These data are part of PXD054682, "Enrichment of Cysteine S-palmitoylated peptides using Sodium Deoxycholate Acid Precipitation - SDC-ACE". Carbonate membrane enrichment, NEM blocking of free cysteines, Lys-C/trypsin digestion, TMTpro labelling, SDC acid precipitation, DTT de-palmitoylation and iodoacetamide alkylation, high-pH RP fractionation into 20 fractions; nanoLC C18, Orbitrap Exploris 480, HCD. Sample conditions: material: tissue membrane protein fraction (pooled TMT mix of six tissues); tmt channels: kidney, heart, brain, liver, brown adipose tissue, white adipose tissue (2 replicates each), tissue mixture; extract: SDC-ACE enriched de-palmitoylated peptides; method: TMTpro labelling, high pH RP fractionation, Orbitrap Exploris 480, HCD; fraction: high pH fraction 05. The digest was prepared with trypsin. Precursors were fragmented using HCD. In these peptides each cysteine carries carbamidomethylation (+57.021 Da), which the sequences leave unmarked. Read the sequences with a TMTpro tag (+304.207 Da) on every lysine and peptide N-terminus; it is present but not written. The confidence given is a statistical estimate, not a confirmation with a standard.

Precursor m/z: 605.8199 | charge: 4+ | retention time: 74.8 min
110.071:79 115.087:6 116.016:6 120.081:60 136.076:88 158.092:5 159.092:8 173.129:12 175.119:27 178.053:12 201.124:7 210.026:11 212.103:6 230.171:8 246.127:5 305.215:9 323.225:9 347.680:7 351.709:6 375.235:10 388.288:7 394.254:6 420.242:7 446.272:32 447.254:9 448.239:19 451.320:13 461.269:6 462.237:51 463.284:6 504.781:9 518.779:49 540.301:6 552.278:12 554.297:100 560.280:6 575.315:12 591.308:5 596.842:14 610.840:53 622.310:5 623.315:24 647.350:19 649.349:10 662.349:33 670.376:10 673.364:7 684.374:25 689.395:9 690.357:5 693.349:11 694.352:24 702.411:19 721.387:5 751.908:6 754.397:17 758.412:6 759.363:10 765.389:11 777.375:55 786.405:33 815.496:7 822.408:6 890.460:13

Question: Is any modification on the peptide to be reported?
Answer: Modifications to report: none.

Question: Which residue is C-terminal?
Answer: Arginine, symbol R.

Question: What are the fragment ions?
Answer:
| m/z | ion |
|---|---|
| 175.119 | y_1 |
| 375.235 | y_3 |
| 446.272 | y_4 |
| 575.315 | y_5 |
| 662.349 | y_6 |
| 777.375 | y_7 |
| 890.460 | y_8 |
| 591.308 | y_15³⁺ |
| 420.242 | b_1 |
| 649.349 | b_3 |
| 786.405 | b_4 |
| 462.237 | b_5²⁺ |
| 518.779 | b_6²⁺ |
| 554.297 | b_7²⁺ |
| 610.840 | b_8²⁺ |
| 684.374 | b_9²⁺ |
| 158.092 | y_1-NH3 |
| 759.363 | y_7-H2O |
| 758.412 | a_4 |
| 173.129 | internal SI-CO |
| 201.124 | internal SI |
| 110.071 | immonium H |
| 120.081 | immonium F |
| 136.076 | immonium Y |
| 305.215 | intact tag |

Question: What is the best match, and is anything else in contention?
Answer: DTQHHLAIFYLDSEASIR
Match confidence: 0.99

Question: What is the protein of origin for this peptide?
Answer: Laminin subunit alpha-5 (Lama5, Q61001, Mus musculus), residues 1162 to 1179.

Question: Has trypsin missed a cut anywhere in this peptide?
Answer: There are none.

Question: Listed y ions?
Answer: y1, y3, y4, y5, y6, y7, y8 and y15.

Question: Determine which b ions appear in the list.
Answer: b1, b3, b4, b5, b6, b7, b8 and b9.